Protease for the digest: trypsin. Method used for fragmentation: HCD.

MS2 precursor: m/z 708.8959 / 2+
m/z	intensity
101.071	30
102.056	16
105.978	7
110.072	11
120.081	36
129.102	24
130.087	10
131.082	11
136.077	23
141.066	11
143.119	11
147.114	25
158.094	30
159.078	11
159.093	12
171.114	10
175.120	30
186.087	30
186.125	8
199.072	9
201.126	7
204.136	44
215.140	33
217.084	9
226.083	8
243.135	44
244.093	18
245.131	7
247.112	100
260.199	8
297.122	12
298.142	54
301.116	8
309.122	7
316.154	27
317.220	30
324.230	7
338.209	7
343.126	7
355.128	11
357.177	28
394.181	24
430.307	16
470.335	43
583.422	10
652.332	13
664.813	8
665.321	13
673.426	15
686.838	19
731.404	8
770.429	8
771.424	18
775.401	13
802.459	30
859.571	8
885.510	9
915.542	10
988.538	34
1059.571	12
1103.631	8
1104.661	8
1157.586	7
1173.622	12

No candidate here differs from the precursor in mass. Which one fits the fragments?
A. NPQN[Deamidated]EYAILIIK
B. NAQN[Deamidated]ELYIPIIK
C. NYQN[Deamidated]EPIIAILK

Answer: B
The b and y ions that match come to 3 for A, 8 for B and 3 for C.

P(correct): 98%
What each peak is:
y1	147.114
y2	260.199
y4	470.335
y5	583.422
y7	859.571
y9	1103.631
b2	186.087
b10	1157.586
y1-H2O	129.102
y1-NH3	130.087
b3-NH3	297.122
a2	158.094
imm. Q	101.071
imm. E	102.056
imm. Y	136.077